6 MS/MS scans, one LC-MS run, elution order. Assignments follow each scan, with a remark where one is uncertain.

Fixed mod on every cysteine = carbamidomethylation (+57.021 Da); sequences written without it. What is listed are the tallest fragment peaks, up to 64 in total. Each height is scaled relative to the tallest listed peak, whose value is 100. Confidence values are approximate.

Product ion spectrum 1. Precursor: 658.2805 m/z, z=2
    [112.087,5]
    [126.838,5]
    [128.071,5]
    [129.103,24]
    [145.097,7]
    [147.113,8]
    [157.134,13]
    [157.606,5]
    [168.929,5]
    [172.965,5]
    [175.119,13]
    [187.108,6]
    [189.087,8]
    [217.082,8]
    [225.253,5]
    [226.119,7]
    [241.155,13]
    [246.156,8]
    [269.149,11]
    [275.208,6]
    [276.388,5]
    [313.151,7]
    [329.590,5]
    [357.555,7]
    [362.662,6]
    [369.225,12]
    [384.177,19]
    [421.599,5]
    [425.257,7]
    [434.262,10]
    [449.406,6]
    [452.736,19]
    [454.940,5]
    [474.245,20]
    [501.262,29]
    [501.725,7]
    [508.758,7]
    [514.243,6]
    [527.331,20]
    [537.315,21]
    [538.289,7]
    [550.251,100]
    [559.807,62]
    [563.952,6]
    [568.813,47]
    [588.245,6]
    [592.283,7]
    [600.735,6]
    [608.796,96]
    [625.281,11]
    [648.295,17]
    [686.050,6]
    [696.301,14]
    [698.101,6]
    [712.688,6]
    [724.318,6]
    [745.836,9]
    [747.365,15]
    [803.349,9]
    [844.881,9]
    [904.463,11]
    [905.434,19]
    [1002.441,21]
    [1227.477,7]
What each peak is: y1 (175.119) | y2 (246.156) | y6 (648.295) | y7 (747.365) | y9 (905.434) | b4-H3PO4 (313.151) | a2 (145.097) | imm. R-NH3 (112.087)
First choice: TAS[Phospho]AGTVSDAEAR 55%; T[Phospho]ASAGTVSDAEAR 30%

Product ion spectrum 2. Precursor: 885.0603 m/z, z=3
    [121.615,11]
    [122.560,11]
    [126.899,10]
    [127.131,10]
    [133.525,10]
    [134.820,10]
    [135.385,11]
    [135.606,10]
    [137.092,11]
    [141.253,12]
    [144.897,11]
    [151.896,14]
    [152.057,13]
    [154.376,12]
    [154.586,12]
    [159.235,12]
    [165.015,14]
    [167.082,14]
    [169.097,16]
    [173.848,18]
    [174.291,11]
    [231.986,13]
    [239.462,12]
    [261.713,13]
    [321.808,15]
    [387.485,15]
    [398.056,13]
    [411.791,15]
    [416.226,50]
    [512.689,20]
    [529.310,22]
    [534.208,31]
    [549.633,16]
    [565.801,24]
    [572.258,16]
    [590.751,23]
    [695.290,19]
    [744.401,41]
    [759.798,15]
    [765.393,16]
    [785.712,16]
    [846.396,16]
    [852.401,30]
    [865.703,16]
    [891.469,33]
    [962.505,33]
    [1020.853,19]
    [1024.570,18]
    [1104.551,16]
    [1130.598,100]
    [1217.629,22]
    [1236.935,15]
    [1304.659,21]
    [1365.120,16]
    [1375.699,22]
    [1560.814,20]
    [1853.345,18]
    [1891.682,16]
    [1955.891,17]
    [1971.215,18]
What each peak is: y4 (416.226) | y5 (529.310) | y7 (744.401) | y8 (891.469) | y9 (962.505) | y11 (1130.598) | y11 2+ (565.801) | y12 (1217.629) | y13 (1304.659) | y14 (1375.699) | b9-H3PO4 2+ (534.208) | b10-H3PO4 2+ (590.751) | prec-H3PO4 3+ (852.401) | internal PA (169.097)
First choice: AS[Phospho]PQHS[Phospho]PHYLASSPAAFNTLPSGR 75%; ASPQHS[Phospho]PHY[Phospho]LASSPAAFNTLPSGR 10%; AS[Phospho]PQHSPHY[Phospho]LASSPAAFNTLPSGR 5%

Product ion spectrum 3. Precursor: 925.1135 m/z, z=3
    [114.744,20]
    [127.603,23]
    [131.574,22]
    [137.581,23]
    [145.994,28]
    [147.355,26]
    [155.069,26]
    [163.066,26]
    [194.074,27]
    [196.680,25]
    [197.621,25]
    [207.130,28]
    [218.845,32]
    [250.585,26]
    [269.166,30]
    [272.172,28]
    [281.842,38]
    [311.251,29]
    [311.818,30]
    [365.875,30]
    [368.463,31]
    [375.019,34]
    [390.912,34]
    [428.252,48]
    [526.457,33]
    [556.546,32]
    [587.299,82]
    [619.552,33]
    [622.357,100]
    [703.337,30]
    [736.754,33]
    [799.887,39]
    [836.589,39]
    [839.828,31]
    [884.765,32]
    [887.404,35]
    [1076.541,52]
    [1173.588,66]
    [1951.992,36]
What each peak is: y2 (272.172) | y6 (703.337) | y9 (1076.541) | y10 (1173.588) | y10 2+ (587.299)
First choice: S[Phospho]PLLSASHSGNVTPTAPPYLQESSPR 55%; something unlisted 45%

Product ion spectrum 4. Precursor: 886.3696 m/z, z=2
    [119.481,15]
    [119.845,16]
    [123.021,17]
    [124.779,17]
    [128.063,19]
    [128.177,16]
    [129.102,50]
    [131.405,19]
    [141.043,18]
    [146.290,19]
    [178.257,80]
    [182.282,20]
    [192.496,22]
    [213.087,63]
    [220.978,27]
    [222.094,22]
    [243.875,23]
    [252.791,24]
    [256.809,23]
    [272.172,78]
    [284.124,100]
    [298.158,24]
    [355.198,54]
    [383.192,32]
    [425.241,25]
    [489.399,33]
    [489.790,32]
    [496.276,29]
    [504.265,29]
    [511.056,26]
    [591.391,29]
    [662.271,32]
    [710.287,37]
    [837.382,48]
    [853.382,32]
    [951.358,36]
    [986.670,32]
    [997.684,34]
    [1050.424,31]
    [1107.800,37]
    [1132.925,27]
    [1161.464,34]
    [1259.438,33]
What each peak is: y2 (272.172) | y6 (710.287) | b3 (284.124) | b4 (383.192) | b5 (496.276) | y9-H3PO4 (951.358) | y10-H3PO4 (1050.424) | y11-NH3 (1259.438) | a4 (355.198) | prec-H3PO4 2+ (837.382) | internal PDVL (425.241)
First choice: APDVLQVDGS[Phospho]PSSS[Phospho]PR 80%; APDVLQVDGS[Phospho]PSS[Phospho]SPR 5%; something unlisted 15%

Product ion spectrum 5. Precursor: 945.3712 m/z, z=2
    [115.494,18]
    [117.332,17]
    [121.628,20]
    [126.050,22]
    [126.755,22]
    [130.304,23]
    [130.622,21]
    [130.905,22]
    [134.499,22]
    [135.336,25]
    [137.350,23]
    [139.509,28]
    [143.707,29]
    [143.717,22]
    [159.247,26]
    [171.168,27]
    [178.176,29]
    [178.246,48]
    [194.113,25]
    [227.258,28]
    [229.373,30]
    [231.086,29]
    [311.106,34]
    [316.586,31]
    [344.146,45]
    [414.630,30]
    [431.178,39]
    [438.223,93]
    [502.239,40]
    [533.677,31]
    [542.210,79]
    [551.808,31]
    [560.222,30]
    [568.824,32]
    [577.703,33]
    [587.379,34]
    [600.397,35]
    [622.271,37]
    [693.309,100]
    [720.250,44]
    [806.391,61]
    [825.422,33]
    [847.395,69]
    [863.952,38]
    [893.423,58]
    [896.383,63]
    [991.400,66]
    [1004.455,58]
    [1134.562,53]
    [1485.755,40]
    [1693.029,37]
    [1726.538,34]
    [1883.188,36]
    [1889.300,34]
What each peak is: b3 (344.146) | b4 (431.178) | b5 (560.222) | y4-H3PO4 (438.223) | y6-H3PO4 (720.250) | y9-H3PO4 (991.400) | b5-H2O (542.210) | prec-H3PO4 2+ (896.383)
First choice: DDISEIQSLAS[Phospho]DHS[Phospho]GR 85%; DDISEIQS[Phospho]LASDHS[Phospho]GR 5%
Monoisotopic mass: 1888.7241 Da; Cleavages seen: 3 of 15

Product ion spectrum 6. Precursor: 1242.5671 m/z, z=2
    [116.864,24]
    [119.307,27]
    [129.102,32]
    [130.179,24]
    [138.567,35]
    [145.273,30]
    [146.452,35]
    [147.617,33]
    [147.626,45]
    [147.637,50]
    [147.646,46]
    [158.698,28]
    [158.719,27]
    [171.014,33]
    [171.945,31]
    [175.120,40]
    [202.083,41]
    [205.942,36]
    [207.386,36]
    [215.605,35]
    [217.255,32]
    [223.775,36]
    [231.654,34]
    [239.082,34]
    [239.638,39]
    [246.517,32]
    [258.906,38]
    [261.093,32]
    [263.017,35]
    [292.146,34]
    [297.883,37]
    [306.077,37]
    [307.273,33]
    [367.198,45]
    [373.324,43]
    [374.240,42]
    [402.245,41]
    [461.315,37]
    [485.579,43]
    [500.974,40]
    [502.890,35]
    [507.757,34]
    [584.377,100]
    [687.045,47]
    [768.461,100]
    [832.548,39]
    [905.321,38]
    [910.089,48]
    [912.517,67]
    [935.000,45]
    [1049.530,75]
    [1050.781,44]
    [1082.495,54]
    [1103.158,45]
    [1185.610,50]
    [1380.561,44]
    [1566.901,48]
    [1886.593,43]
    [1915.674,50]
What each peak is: y4 (374.240) | y6 (584.377) | y8 (768.461) | y10 (912.517) | y13 (1185.610) | b2 (202.083) | y1-H2O (129.102) | y22-H3PO4 2+ (1049.530)
First choice: NSSPSIS[Phospho]PNTSFASDGSPSPLGGIK 55%; NSSPS[Phospho]ISPNTSFASDGSPSPLGGIK 15%; NSSPSISPNTS[Phospho]FASDGSPSPLGGIK 5%; NSS[Phospho]PSISPNTSFASDGSPSPLGGIK 5%; something unlisted 20%

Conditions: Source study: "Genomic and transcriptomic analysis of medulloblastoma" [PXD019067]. The material is from Mus musculus. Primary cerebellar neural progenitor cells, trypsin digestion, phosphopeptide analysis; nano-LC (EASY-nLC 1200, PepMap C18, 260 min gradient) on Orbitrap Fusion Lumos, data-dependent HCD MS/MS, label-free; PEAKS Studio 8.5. Recorded for this sample: material: cerebellar neural progenitor cells (primary culture); extract: phosphopeptides. Proteolysis: trypsin.